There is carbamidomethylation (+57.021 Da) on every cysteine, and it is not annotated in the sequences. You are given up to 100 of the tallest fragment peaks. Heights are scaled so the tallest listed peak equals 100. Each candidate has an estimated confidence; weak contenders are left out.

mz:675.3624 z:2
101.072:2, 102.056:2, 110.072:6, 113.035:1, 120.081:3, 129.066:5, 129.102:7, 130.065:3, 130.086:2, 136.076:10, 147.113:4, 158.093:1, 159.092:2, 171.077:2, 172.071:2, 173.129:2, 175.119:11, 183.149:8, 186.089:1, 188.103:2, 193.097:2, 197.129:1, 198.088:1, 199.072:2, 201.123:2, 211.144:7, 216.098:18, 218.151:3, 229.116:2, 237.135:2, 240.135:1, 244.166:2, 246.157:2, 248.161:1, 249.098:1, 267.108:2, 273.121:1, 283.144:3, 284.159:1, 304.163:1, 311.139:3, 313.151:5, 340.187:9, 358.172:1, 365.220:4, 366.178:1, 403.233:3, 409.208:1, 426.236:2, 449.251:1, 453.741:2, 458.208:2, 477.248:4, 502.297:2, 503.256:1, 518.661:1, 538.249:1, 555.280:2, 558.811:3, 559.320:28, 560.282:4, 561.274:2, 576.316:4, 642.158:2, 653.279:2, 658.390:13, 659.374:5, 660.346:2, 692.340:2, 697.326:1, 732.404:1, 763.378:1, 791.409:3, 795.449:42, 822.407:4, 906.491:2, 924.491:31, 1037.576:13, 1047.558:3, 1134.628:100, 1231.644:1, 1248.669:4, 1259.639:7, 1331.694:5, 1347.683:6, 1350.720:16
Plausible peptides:
* TNPLEHVGVVER (prob. 0.99)
Precursor error: +0.2 ppm | Protein: Sodium stibogluconate resistance protein (Tb07.27E10.660, Q57ZF5) | Residues: 182-193 | Species: Trypanosoma brucei | Measured neutral mass: 1348.710 Da
Fragment ions: 175.119 y1 +R; 304.163 y2 +E; 403.233 y3 +V; 502.297 y4 +V; 559.320 y5 +G; 658.390 y6 +V; 795.449 y7 +H; 924.491 y8 +E; 1037.576 y9 +L; 1134.628 y10 +P; 1248.669 y11 +N; 216.098 b2 +TN; 313.151 b3 +P; 426.236 b4 +L; 555.280 b5 +E; 692.340 b6 +H; 791.409 b7 +V; 158.093 y1-NH3; 453.741 y8-H2O++; 558.811 y10-H2O++; 1231.644 y11-NH3; 198.088 b2-H2O; 199.072 b2-NH3; 409.208 b4-NH3; 538.249 b5-NH3; 188.103 a2; 183.149 internal-PL-CO; 211.144 internal-PL; 237.135 internal-HV; 249.098 internal-EH-H2O; 267.108 internal-EH; 340.187 internal-PLE; 366.178 internal-EHV; 477.248 internal-PLEH; 576.316 internal-PLEHV; 102.056 E immonium; 110.072 H immonium

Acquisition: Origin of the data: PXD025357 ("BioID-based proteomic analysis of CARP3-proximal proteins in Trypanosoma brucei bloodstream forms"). Organism of origin: Trypanosoma brucei. Recorded for this sample: material: cells; time: bloodstream form. The protease here was trypsin. The data come from Q Exactive. The software merged each recognised isotope cluster into one peak at charge 1.